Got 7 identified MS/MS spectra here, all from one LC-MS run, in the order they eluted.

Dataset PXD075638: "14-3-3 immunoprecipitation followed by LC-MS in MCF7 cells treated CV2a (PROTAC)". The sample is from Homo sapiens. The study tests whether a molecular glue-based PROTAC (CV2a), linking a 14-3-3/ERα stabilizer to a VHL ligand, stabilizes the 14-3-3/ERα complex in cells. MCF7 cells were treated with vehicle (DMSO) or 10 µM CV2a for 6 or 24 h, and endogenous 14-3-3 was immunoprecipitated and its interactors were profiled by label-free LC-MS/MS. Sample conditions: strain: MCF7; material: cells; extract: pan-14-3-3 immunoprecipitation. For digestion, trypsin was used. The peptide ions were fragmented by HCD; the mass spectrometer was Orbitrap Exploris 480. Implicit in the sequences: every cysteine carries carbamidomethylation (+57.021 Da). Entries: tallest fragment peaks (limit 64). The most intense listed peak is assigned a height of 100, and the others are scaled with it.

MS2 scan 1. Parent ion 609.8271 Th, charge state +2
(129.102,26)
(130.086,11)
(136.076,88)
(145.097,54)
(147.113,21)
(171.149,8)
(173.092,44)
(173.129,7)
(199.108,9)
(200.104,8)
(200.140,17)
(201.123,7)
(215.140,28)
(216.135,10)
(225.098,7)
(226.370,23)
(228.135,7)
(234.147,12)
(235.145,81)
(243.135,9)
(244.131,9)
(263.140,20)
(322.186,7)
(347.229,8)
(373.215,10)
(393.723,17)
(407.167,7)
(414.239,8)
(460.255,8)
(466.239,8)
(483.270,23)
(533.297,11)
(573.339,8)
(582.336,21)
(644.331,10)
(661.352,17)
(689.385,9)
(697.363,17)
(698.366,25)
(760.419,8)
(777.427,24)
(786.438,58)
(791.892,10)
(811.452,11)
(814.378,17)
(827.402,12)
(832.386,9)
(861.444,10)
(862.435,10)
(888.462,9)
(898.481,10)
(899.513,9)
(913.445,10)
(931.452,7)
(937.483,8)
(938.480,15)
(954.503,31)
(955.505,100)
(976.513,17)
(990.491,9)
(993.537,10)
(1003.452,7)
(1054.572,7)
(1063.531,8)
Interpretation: ELAQGFLANQK
Probability correct: 90%
PTMs: none | Theoretical neutral mass: 1217.6404 Da | Explained intensity: 14% | Bond coverage: 5 of 10 | Order not fixed by the main ion series: E1-L2, A3-Q4, G5-F6, A8-Q10
Peak assignments: 147.113 -> y1, 460.255 -> y4, 573.339 -> y5, 777.427 -> y7, 976.513 -> y9, 243.135 -> b2, 129.102 -> y1-H2O, 130.086 -> y1-NH3, 888.462 -> y8-NH3, 215.140 -> a2
Further peaks fit a co-eluting peptide: TAAPGHDLSDTVQADLSK, 3+, precursor 609.30. Ions: 173.092 -> b2, 234.147 -> y2, 244.131 -> b3, 347.229 -> y3, 533.297 -> y5, 661.352 -> y6, 760.419 -> y7, 1063.531 -> y10

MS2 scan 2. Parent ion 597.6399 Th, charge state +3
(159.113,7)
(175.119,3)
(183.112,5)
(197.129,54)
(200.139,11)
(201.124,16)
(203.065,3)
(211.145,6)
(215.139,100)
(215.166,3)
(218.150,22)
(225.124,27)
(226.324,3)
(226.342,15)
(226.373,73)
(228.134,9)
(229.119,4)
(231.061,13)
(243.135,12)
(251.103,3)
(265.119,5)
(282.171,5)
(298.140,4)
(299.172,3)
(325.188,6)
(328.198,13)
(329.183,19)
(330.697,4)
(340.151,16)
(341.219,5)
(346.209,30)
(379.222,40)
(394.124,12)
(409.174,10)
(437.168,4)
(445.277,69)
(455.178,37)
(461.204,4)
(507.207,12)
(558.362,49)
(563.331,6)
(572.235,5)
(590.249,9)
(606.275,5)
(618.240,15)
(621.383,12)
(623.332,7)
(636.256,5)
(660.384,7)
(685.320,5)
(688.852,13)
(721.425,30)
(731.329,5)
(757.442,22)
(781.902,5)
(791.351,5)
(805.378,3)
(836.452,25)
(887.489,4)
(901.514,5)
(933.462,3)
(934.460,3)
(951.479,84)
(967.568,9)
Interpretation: EVSVMMNLEHPHVLR
Probability correct: 90%
PTMs: none | Theoretical neutral mass: 1789.8967 Da | Explained intensity: 7% | Bond coverage: 7 of 14 | Order not fixed by the main ion series: E1-V2, S3-V4, M6-N7, E9-H10, P11-L14
Peak assignments: 175.119 -> y1, 621.383 -> y5, 887.489 -> y7, 623.332 -> y10²⁺, 688.852 -> y11²⁺, 781.902 -> y13²⁺, 229.119 -> b2, 791.351 -> b7, 298.140 -> b3-H2O, 201.124 -> a2
Further peaks fit a co-eluting peptide: EIDDYIVQAK, 2+, precursor 597.31. Ions: 218.150 -> y2, 243.135 -> b2, 346.209 -> y3, 445.277 -> y4, 558.362 -> y5, 636.256 -> b5, 721.425 -> y6, 836.452 -> y7, 951.479 -> y8

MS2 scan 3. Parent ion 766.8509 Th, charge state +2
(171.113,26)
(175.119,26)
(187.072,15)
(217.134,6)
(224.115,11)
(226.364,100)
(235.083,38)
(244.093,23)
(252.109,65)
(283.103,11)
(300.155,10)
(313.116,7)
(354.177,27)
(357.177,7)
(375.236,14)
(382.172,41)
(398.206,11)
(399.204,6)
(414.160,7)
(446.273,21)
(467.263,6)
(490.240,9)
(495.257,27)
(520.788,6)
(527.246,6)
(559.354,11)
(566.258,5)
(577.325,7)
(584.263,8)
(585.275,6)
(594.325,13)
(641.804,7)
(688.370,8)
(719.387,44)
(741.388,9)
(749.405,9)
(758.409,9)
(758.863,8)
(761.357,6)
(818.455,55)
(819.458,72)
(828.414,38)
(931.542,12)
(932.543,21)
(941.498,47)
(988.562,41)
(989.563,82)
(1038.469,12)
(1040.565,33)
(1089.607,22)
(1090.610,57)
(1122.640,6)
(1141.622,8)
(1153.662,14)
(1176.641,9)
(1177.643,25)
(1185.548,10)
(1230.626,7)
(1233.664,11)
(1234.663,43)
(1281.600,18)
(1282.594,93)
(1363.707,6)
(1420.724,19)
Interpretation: NHPFFEGVDWER
Probability correct: 90%
PTMs: none | Theoretical neutral mass: 1531.6844 Da | Explained intensity: 13% | Bond coverage: 4 of 11 | Order not fixed by the main ion series: N1-H2, P3-E6, G7-D9, W10-E11
Peak assignments: 175.119 -> y1, 490.240 -> y3, 761.357 -> y6, 1281.600 -> y10, 252.109 -> b2, 584.263 -> y9-NH3²⁺, 235.083 -> b2-NH3, 224.115 -> a2
Further peaks fit a co-eluting peptide: IGEGSTGIVCIATVR, 2+, precursor 766.91. Ions: 171.113 -> b2, 300.155 -> b3, 357.177 -> b4, 375.236 -> y3, 446.273 -> y4, 559.354 -> y5, 719.387 -> y6, 818.455 -> y7, 931.542 -> y8, 988.562 -> y9, 1089.607 -> y10, 1176.641 -> y11, 1233.664 -> y12

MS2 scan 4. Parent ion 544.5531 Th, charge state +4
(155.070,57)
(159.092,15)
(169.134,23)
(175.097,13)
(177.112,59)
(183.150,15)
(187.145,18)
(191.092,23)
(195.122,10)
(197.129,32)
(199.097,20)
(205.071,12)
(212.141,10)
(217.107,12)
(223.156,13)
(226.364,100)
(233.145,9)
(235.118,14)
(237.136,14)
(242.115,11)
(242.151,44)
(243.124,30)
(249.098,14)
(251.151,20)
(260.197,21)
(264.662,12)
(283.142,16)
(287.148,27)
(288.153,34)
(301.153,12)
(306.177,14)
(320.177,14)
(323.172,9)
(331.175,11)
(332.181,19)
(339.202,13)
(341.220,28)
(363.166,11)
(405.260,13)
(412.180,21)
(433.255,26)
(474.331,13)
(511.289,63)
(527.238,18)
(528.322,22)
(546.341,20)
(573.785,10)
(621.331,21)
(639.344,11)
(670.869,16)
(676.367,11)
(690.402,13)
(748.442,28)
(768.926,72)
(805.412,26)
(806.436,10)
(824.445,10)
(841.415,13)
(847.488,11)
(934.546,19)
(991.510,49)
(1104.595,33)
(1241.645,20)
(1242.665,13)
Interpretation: DGKPLQPVVHIWDSETLLK
Probability correct: 99%
PTMs: none | Theoretical neutral mass: 2174.1736 Da | Explained intensity: 37% | Bond coverage: 11 of 18 | Order not fixed by the main ion series: D1-K3, P4-L5, P7-V8, W12-D13, S14-E15, L18-K19
Peak assignments: 260.197 -> y2, 187.145 -> y3²⁺, 474.331 -> y4, 690.402 -> y6, 991.510 -> y8, 1104.595 -> y9, 1241.645 -> y10, 621.331 -> y10²⁺, 670.869 -> y11²⁺, 768.926 -> y13²⁺, 301.153 -> b3, 511.289 -> b5, 639.344 -> b6, 320.177 -> b6²⁺, 934.546 -> b9, 824.445 -> y14-NH3²⁺, 283.142 -> b3-H2O, 191.092 -> b4-NH3²⁺, 339.202 -> int(PLQ), 433.255 -> int(PVVH), 546.341 -> int(PVVHI), 159.092 -> immonium W

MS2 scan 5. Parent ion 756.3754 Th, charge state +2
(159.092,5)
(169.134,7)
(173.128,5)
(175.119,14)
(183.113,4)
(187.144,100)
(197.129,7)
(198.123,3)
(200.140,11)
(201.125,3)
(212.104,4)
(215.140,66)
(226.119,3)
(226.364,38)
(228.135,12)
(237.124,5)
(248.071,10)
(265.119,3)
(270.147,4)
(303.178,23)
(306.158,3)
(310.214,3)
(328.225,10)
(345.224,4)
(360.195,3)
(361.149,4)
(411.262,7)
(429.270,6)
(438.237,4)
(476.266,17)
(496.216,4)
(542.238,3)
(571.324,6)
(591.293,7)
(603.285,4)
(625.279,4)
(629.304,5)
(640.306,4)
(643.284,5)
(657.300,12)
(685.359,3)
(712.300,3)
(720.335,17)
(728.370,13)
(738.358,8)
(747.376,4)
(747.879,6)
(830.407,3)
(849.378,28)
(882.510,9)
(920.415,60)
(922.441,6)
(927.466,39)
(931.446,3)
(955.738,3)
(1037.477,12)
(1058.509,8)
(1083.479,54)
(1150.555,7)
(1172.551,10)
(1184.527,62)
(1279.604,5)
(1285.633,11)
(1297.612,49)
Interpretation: TILTYAEEDMGLR
Probability correct: 99%
PTMs: none | Theoretical neutral mass: 1510.7337 Da | Explained intensity: 63% | Bond coverage: 10 of 12 | Order not fixed by the main ion series: T1-I2, G11-L12
Peak assignments: 175.119 -> y1, 345.224 -> y3, 476.266 -> y4, 591.293 -> y5, 720.335 -> y6, 849.378 -> y7, 920.415 -> y8, 1083.479 -> y9, 542.238 -> y9²⁺, 1184.527 -> y10, 1297.612 -> y11, 215.140 -> b2, 328.225 -> b3, 429.270 -> b4, 1279.604 -> y11-H2O, 640.306 -> y11-H2O²⁺, 197.129 -> b2-H2O, 310.214 -> b3-H2O, 411.262 -> b4-H2O, 187.144 -> a2, 747.376 -> p-H2O²⁺, 237.124 -> int(TY-CO), 265.119 -> int(TY), 747.879 -> p-H2O²⁺ isotope

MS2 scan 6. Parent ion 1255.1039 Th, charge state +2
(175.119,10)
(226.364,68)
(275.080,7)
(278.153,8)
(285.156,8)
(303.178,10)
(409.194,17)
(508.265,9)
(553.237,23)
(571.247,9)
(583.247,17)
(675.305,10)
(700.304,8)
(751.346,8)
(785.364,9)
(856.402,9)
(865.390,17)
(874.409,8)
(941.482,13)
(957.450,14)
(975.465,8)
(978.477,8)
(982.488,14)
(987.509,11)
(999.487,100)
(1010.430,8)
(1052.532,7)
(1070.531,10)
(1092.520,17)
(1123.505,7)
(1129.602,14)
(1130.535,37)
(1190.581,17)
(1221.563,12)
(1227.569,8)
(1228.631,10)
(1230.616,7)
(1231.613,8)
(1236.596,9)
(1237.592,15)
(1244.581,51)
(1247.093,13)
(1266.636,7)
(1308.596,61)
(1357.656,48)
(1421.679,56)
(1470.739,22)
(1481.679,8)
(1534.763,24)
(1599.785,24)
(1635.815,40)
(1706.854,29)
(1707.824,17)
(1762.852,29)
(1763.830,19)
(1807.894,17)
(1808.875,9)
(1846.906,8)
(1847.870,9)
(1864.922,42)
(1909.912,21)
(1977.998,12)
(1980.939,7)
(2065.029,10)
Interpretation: VANCSLGTATIISENLNNEVMMK
Probability correct: 99%
PTMs: only the fixed ones | Theoretical neutral mass: 2508.2022 Da | Explained intensity: 39% | Bond coverage: 18 of 22 | Order not fixed by the main ion series: V1-N3, N18-E19, M22-K23
Peak assignments: 278.153 -> y2, 409.194 -> y3, 508.265 -> y4, 751.346 -> y6, 865.390 -> y7, 978.477 -> y8, 1092.520 -> y9, 1221.563 -> y10, 1308.596 -> y11, 1421.679 -> y12, 1534.763 -> y13, 1635.815 -> y14, 1706.854 -> y15, 1807.894 -> y16, 1864.922 -> y17, 1977.998 -> y18, 2065.029 -> y19, 285.156 -> b3, 874.409 -> b9, 975.465 -> b10, 1846.906 -> y17-H2O, 785.364 -> b8-H2O, 856.402 -> b9-H2O, 957.450 -> b10-H2O, 1070.531 -> b11-H2O

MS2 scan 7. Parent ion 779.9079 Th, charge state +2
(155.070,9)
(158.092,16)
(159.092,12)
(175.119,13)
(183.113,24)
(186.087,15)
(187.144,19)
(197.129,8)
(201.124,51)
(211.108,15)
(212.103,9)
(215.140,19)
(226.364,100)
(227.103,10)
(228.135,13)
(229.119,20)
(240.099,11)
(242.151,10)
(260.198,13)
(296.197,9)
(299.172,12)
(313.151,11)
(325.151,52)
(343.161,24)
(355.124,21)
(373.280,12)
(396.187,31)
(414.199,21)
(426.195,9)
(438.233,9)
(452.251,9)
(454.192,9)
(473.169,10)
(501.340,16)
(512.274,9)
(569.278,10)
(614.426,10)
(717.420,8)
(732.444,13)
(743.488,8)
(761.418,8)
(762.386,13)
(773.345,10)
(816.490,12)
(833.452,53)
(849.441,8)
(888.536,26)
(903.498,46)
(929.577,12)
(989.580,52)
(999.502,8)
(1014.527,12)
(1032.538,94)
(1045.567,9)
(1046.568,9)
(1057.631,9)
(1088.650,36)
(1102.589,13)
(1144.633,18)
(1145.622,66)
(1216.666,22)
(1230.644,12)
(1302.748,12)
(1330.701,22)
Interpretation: EVNALECEIQLLK
Probability correct: 99%
PTMs: only the fixed ones | Theoretical neutral mass: 1557.8072 Da | Explained intensity: 46% | Bond coverage: 9 of 12 | Order not fixed by the main ion series: E1-V2, C7-E8, L12-K13
Peak assignments: 260.198 -> y2, 373.280 -> y3, 501.340 -> y4, 614.426 -> y5, 903.498 -> y7, 452.251 -> y7²⁺, 1032.538 -> y8, 1145.622 -> y9, 1216.666 -> y10, 1330.701 -> y11, 229.119 -> b2, 343.161 -> b3, 414.199 -> b4, 1014.527 -> y8-H2O, 211.108 -> b2-H2O, 325.151 -> b3-H2O, 396.187 -> b4-H2O, 201.124 -> a2, 158.092 -> int(NA-CO), 186.087 -> int(NA), 242.151 -> int(IQ), 299.172 -> int(NAL)